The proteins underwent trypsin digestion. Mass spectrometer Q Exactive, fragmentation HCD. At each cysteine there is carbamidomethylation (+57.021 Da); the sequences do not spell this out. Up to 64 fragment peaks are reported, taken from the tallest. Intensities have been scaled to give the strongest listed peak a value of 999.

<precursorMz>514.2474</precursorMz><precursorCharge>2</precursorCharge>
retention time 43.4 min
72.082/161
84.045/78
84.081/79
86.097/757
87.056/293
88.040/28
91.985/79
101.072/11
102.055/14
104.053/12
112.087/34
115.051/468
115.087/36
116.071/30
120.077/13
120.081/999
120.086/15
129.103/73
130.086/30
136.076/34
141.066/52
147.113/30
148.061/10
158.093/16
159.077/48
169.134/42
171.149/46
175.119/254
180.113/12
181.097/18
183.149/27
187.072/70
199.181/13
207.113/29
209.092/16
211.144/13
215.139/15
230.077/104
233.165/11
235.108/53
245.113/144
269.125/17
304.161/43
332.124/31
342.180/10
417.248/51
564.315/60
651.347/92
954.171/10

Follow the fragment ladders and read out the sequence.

From precursor m/z 514.2474 and charge 2+, the neutral mass comes to 1026.480 Da.

Reading the y ions from the C-terminus, with water plus a proton (19.018) as the start:
y1 175.119: +156.101 = R
y2 304.161: +129.042 = E
y3 417.248: +113.087 = L/I
y4 564.315: +147.067 = F
y5 651.347: +87.032 = S
Remaining mass between the last y ion and MH+: 376.14 = a gap that this step does not resolve

The b ladder begins at 1.007 (a proton) and is read from the N-terminus:
b? 115.051: +114.044 = tentatively N, or G + G
b? 230.077: +115.026 = D

From b 230.077, y 651.347 and the neutral mass: 147.07 = F

Together the steps give [114.044]DFSFLER, with each open stretch written as its mass. Mass does not tell L from I, so L stands for either.

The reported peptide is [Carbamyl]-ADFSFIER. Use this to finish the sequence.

[Carbamyl]-A accounts for the 114.044 gap (calc. 114.043).
Its calculated mass is 1026.477 Da, and the precursor gives 1026.480.

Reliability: 85%
Annotation: immonium E-H2O = 84.045, immonium L/I = 86.097, a1+ = 87.056, immonium D = 88.040, immonium E = 102.055, immonium R-NH3 = 112.087, b1+ = 115.051, immonium F = 120.081, y1-NH3+ = 158.093, y1+ = 175.119, int(FS-CO) = 207.113, b2+ = 230.077, int(FS) = 235.108, y2+ = 304.161, y3+ = 417.248, y4+ = 564.315, y5+ = 651.347